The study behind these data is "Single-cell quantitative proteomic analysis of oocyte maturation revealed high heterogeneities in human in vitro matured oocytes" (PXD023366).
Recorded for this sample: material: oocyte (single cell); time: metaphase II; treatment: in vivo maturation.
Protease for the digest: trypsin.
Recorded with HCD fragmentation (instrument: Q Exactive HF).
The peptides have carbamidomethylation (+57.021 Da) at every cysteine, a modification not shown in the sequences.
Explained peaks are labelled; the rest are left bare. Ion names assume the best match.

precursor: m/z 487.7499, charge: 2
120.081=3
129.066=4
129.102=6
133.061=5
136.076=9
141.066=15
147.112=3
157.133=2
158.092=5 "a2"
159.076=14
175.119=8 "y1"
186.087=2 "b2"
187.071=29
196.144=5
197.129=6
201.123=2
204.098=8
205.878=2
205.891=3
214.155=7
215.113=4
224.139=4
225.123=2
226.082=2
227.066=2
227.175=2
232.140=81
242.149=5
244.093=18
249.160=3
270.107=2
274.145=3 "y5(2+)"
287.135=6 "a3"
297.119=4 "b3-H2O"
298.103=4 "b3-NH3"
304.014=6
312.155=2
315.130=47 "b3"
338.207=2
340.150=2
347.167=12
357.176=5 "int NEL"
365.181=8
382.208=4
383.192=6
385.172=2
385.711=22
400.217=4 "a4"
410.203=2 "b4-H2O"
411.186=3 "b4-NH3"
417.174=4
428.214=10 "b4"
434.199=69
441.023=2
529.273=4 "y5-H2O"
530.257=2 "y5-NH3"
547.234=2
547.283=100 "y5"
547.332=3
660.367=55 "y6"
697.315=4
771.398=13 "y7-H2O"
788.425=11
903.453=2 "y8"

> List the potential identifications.
#1 ANELASDVR	probable

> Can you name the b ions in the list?
b2, b3 and b4.

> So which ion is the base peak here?
The ion y5 gives the peak at m/z 547.283; it corresponds to the last 5 residues (ASDVR), charge 1+.

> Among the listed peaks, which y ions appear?
y1, y5, y6 and y8.

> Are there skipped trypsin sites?
Zero.